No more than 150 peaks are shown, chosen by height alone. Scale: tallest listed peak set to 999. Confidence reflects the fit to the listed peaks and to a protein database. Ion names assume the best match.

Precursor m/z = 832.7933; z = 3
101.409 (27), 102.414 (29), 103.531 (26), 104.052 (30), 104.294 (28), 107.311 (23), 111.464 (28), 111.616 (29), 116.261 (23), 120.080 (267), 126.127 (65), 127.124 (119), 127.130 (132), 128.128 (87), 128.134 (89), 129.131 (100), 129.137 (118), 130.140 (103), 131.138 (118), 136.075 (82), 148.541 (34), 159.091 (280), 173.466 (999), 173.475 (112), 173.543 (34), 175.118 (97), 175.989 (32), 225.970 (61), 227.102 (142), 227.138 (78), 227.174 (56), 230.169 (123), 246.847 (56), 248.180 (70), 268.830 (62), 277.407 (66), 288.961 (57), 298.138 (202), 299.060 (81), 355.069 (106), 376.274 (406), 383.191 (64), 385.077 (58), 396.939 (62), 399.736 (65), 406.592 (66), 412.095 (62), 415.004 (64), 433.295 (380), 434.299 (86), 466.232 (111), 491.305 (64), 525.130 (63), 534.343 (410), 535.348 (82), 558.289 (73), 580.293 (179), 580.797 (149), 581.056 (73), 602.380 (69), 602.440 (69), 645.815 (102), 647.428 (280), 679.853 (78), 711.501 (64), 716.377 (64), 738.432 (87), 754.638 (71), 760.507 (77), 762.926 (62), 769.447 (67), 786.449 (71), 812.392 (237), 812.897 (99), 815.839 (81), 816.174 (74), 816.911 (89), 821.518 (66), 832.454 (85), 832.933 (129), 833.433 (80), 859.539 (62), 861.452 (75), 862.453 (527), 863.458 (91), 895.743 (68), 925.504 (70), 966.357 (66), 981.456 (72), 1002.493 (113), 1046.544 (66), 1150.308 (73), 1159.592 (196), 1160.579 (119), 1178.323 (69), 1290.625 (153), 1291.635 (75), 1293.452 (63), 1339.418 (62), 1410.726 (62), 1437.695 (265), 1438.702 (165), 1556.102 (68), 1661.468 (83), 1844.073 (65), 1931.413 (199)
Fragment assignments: 862.453 = b6, 534.343 = y3, 376.274 = y1, 433.295 = y2, 647.428 = y4, 159.091 = imm(W), 120.080 = imm(F), 1437.695 = b11, 298.138 = internal PEA, 1159.592 = b9, 1438.702 = b11 isotope, 1290.625 = b10, 127.130 = reporter, 230.169 = tag ion, 127.124 = reporter, 131.138 = reporter, 129.137 = reporter, 130.140 = reporter, 129.131 = reporter, 863.458 = b6 isotope, 128.134 = reporter, 128.128 = reporter, 434.299 = y2 isotope, 535.348 = y3 isotope, 760.507 = y5, 1291.635 = b10 isotope, 1046.544 = y16-NH3 2+, 126.127 = reporter, 104.052 = imm(M)
Proposed peptide: (tmt)-TGTEMLPEAMFWLLLTGK(tmt) (99%)
Mods: a TMT 6/10/11-plex tag on the N-terminus and a TMT 6/10/11-plex tag on K18 | Calculated monoisotopic mass: 2495.3574 Da | Error: +0.3 ppm | Cleavages seen: 9 of 17 | Protein match: Citrate synthase (CTHT_0010810, G0S0Q0) | Protein positions: 113-130 | Organism: Chaetomium thermophilum | Precursor neutral mass: 2495.358 Da

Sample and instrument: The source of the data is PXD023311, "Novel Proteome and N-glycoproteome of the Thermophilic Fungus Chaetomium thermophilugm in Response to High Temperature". The sample originates from Thermochaetoides thermophila. Digestion was done with trypsin. Fragmentation was carried out by HCD, with Q Exactive Plus as the instrument.